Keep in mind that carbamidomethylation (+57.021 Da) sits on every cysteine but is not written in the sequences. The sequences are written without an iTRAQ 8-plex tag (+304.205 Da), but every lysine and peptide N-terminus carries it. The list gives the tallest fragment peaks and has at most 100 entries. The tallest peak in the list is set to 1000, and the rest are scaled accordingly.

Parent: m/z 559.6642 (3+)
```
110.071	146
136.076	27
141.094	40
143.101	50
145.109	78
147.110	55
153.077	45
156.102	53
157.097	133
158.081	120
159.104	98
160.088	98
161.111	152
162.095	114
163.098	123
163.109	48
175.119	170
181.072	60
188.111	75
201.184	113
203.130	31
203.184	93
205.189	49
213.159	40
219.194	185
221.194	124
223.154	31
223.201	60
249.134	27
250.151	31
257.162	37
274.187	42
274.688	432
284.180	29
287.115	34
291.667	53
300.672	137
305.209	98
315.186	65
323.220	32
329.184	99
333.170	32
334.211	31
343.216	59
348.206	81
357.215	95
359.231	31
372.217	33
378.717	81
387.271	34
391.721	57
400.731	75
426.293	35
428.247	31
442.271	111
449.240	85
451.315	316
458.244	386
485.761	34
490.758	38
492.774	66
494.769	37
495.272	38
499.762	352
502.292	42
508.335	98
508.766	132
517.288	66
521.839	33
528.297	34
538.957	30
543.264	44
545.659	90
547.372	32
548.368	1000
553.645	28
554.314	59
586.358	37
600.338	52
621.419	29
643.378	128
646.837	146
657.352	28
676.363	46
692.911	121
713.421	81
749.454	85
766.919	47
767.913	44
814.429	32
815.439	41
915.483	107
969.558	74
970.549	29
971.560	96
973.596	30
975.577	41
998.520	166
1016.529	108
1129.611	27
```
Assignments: 451.315 -> y1+ +K, 548.368 -> y2+ +P, 274.688 -> y2++, 442.271 -> b1+ +H, 250.151 -> b2++ +G, 600.338 -> b3+ +T, 300.672 -> b3++, 713.421 -> b4+ +I, 357.215 -> b4++, 400.731 -> b5++ +S, 915.483 -> b6+ +D, 458.244 -> b6++, 1016.529 -> b7+ +T, 508.766 -> b7++, 1129.611 -> b8+ +I, 291.667 -> b3-H2O++, 348.206 -> b4-H2O++, 391.721 -> b5-H2O++, 449.240 -> b6-H2O++, 998.520 -> b7-H2O+, 499.762 -> b7-H2O++, 110.071 -> H immonium, 305.209 -> intact tag
First choice: HGTISDTIPK - 99%
Mods: only the fixed ones
Molecular formula: C60[13C]14H125N19[15N]2O22
Monoisotopic mass: 1675.9718 Da
Error: -0.6 ppm
Matched intensity: 46%
Backbone bonds with an ion: 9 of 9
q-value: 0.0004
From protein: MSP domain-containing protein (PTTT1_LOCUS19357, A0A8J9S404)
Taxon: Phaeodactylum tricornutum

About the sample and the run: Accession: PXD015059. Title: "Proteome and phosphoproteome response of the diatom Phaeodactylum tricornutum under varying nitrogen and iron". Origin (species): Phaeodactylum tricornutum. Recorded for this sample: material: cells. Proteins were proteolysed with trypsin. The peptides were measured on LTQ Orbitrap Velos.